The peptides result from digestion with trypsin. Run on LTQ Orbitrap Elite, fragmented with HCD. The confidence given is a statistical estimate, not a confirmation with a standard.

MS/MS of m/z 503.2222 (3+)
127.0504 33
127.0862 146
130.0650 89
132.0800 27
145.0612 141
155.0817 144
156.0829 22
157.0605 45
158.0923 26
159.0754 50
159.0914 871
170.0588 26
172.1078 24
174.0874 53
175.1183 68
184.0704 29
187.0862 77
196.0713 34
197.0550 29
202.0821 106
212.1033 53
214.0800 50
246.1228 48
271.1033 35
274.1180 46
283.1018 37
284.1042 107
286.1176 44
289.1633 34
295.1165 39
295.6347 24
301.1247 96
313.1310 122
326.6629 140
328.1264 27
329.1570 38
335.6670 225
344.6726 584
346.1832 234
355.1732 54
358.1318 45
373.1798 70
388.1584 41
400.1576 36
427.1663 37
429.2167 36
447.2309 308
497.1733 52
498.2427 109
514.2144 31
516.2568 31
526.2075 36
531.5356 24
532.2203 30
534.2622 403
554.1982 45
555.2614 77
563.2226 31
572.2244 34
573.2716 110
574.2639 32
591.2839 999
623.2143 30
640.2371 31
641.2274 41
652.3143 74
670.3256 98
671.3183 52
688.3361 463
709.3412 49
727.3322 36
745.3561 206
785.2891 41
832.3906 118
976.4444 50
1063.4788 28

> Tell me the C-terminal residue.
The residue is arginine (R).

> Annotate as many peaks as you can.
127.0504 b2-H2O, 127.0862 internal GP-CO, 145.0612 b2, 155.0817 internal GP, 156.0829 internal GP isotope, 158.0923 y1-NH3, 159.0754 internal TG, 159.0914 imm. W, 174.0874 internal NS-CO, 175.1183 y1, 184.0704 internal NS-H2O, 202.0821 internal NS, 212.1033 internal GPG, 246.1228 internal SW-CO, 274.1180 internal SW, 289.1633 y2, 313.1310 b3-H2O, 329.1570 y3-NH3, 335.6670 y7-H2O++, 344.6726 y7++, 346.1832 y3, 373.1798 y8++, 388.1584 internal SWN, 429.2167 y4-H2O, 447.2309 y4, 516.2568 y5-H2O, 532.2203 b5, 534.2622 y5, 573.2716 y6-H2O, 574.2639 y6-NH3, 591.2839 y6, 670.3256 y7-H2O, 688.3361 y7, 745.3561 y8, 832.3906 y9, 976.4444 y11, 1063.4788 y12

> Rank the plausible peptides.
- GSWNSGSSGPGSTGNR (near certain)

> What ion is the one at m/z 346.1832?
At m/z 346.1832 the ion is y3, which denotes the last 3 residues (GNR), charge 1+.

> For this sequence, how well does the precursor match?
The calculated m/z equals 503.2222; accordingly, the error equals 0.0 ppm.

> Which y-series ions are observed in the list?
y1, y2, y3, y4, y5, y6, y7, y8, y9, y11 and y12.

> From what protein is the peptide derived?
Fibrinogen alpha chain (FGA, P02671), residues 293 to 308.